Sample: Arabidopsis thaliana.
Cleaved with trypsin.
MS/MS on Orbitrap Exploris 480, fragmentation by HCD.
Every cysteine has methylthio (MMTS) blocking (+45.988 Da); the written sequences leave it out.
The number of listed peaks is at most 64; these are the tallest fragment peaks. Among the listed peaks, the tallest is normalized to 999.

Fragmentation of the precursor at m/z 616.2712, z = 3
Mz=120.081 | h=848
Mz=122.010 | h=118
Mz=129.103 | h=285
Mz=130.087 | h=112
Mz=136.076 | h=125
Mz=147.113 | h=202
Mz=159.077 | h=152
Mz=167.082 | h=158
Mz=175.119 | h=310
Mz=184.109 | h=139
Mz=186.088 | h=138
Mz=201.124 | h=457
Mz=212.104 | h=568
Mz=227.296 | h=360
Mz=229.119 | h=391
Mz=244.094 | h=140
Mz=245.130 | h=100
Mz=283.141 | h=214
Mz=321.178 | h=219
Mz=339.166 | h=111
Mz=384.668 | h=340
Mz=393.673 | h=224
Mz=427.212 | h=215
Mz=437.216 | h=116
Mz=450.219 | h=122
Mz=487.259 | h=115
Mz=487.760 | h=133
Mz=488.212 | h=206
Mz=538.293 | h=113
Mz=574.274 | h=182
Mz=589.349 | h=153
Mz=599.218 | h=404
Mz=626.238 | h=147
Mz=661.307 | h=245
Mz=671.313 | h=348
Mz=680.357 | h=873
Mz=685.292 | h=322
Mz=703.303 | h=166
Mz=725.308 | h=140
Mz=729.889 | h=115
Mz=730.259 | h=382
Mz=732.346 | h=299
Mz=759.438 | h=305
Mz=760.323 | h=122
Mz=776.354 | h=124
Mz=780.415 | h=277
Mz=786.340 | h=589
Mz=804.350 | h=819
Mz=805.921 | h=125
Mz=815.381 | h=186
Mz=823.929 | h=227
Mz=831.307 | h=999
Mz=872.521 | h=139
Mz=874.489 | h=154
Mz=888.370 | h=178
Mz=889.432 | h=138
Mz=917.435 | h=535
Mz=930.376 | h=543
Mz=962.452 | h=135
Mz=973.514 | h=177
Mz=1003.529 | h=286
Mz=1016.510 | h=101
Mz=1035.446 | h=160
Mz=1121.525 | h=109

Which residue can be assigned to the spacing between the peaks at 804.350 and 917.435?
Spacing 113.085 -> leucine or isoleucine (L/I), residue mass 113.084.

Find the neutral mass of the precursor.
1845.792 Da, obtained as 3 × (m/z − 1.00728).

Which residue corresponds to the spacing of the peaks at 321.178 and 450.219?
Gap: 129.041 | Match: glutamate (E) | Residue mass: 129.043

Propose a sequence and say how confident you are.
  RESDAGSTLVTMCESSK - 99%

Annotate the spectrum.
147.113 [y1] | 321.178 [y3] | 450.219 [y4] | 599.218 [y5] | 730.259 [y6] | 831.307 [y7] | 930.376 [y8] | 488.212 [b4] | 703.303 [b7] | 804.350 [b8] | 917.435 [b9] | 1016.510 [b10] | 129.103 [y1-H2O] | 130.087 [y1-NH3] | 685.292 [b7-H2O] | 786.340 [b8-H2O] | 393.673 [b8-H2O^2] | 776.354 [a8] | 244.094 [int DAG]

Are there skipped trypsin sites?
Count: 1. Location: after R1.

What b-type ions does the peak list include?
b4, b7, b8, b9 and b10.

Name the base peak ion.
The signal at m/z 831.307 corresponds to y7, namely the last 7 residues (TMCESSK), charge 1+.

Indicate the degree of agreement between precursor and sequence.
Theoretical m/z 616.2708; mass error +0.6 ppm.